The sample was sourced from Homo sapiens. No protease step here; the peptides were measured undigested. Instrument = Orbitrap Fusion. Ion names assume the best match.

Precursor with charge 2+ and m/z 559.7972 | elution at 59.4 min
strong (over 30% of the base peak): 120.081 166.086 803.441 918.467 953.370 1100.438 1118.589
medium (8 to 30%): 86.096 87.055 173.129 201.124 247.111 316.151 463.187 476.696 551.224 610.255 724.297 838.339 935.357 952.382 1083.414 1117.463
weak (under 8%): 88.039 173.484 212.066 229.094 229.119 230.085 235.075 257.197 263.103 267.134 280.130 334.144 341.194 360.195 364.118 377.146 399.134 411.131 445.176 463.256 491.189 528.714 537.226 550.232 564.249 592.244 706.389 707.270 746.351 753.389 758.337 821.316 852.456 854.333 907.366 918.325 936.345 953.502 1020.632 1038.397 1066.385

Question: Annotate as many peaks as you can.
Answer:
- 166.086: y1
- 267.134: y2
- 463.256: y4
- 706.389: y6
- 803.441: y7
- 918.467: y8
- 201.124: b2
- 316.151: b3
- 753.389: b7
- 852.456: b8
- 953.502: b9
- 173.129: a2
- 1118.589: precursor
- 341.194: int(PSR)
- 86.096: imm. L/I
- 88.039: imm. D
- 120.081: imm. F

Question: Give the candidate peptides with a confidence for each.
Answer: SLDPSRPVTF
Probability correct: 99%
Competing matches: none close
Another precursor seems to contribute: VM[Oxidation]SEFNNNF [z=2] - b2 247.111, y2 280.130, b3 334.144, b4 463.187, b5 610.255, b6 724.297, b7 838.339, b8 952.382